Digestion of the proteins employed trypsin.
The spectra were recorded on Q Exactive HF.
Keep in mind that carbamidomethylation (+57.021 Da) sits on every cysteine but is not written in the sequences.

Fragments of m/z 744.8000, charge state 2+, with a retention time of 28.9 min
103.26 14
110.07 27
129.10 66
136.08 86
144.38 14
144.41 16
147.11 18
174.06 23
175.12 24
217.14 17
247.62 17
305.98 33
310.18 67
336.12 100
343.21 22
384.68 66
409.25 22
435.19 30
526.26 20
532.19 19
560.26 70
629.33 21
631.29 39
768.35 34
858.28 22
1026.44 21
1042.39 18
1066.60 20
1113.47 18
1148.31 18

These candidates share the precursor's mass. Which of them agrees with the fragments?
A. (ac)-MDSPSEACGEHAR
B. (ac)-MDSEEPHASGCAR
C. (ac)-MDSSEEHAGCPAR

Final answer: C, (ac)-MDSSEEHAGCPAR. Matched b and y ions: 3 for A, 3 for B and 10 for C.

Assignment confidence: 0.99
Assigned peaks: 110.07 is immonium H, 174.06 is b1, 175.12 is y1, 343.21 is y3, 384.68 is y7^2, 560.26 is y5, 631.29 is y6, 768.35 is y7, 858.28 is b7, 1026.44 is y9, 1113.47 is y10